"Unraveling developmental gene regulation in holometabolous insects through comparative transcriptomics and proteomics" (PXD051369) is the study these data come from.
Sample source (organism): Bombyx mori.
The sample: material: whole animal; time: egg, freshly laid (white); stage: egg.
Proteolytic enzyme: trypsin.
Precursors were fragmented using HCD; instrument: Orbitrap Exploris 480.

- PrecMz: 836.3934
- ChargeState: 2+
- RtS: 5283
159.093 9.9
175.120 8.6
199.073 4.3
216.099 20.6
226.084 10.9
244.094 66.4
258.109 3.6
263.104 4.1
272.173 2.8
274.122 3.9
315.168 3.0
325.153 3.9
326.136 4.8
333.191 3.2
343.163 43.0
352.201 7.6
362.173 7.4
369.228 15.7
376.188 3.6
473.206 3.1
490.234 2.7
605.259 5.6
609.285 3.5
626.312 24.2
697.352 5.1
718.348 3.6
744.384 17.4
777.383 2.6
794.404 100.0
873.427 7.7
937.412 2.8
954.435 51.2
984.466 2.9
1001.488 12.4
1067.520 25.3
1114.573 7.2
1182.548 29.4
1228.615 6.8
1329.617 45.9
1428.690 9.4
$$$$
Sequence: NEVFDLC(cam)PAPC(cam)PPR (99%)
Chemical formula: C72H110N20O22S2 | Precursor mass error: +10.6 ppm | Explained intensity: 87% | Cleavages seen: 11 of 13 | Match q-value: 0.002 | Protein: Zonadhesin-like (A0A8R2R4Q9) | Taxon: Bombyx mori | Observed mass: 1670.772 Da | Order taken from the database: N1-E2, P10-C11
Assignments: y1+ (175.120); y2+ (272.173); y3+ (369.228); y5+ (626.312); y6+ (697.352); y7+ (794.404); y8+ (954.435); y9+ (1067.520); y10+ (1182.548); y11+ (1329.617); y12+ (1428.690); b2+ (244.094); b3+ (343.163); b4+ (490.234); b5+ (605.259); b6+ (718.348); y3-NH3+ (352.201); y5-NH3+ (609.285); y7-NH3+ (777.383); y8-NH3+ (937.412); b2-H2O+ (226.084); b3-H2O+ (325.153); b3-NH3+ (326.136); b4-NH3+ (473.206); a2+ (216.099); a3+ (315.168); FD internal (263.104); LC(cam) internal (274.122); VFD internal (362.173); EVF internal (376.188)
Another precursor seems to contribute: AADWNLQEPQWTGR, charge 2, m/z 836.40; its peaks: b3+ (258.109); y3+ (333.191); y6+ (744.384); y7+ (873.427); y8+ (1001.488); y9+ (1114.573); y10+ (1228.615)